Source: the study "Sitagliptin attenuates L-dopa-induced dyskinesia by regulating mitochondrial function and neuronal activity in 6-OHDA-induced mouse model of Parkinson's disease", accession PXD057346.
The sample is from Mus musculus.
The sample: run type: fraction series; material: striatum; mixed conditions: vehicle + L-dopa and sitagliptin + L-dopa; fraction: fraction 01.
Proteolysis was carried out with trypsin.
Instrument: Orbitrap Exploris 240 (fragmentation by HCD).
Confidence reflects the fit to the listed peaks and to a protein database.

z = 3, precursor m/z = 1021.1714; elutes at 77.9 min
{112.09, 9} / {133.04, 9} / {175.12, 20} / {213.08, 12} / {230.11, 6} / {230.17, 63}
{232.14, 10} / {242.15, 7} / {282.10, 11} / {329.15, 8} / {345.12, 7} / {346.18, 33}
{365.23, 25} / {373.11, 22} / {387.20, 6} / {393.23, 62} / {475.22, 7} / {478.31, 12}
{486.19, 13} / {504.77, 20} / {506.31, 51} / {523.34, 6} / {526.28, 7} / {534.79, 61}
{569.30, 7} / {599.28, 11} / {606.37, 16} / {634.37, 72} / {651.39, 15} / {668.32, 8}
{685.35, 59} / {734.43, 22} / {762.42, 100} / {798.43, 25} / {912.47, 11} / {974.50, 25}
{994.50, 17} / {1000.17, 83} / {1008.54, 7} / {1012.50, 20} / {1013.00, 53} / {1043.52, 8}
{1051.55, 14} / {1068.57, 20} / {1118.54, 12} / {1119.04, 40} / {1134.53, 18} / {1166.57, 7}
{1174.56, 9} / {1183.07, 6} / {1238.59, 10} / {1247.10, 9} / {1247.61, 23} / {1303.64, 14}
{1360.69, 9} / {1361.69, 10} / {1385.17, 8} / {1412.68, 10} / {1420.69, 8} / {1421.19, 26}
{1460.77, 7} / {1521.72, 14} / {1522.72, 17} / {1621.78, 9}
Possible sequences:
  (+229.16)-YLQQPDC(+57.02)LLVGTNM(+15.99)DNRLPLENGR (0.99)
Modifications: a TMT 6/10/11-plex tag on the N-terminus, carbamidomethylation on C7 and oxidation on M14 | Monoisotopic mass: 3060.5324 Da | Bonds covered: 15 of 23 | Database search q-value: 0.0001
Peak annotations:
mz,ion
112.09,immonium R-NH3
133.04,immonium C(cam)
175.12,y1
213.08,internal-PD
230.17,whole tag
232.14,y2
242.15,internal-LQ
329.15,y3-NH3
346.18,y3
365.23,a1
373.11,internal-PDC(+57.02)
387.20,internal-C(+57.02)LL
393.23,b1
475.22,y4
478.31,a2
486.19,internal-PDC(+57.02)L
506.31,b2
526.28,y9-NH3(2+)
534.79,y9(2+)
599.28,internal-PDC(+57.02)LL
606.37,a3
634.37,b3
668.32,y6-NH3
685.35,y6
734.43,a4
762.42,b4
798.43,y7
974.50,b6
1051.55,y9-NH3
1068.57,y9
1134.53,b7
1166.57,y10-NH3
1247.61,b8
1360.69,b9
1361.69,b9 iso1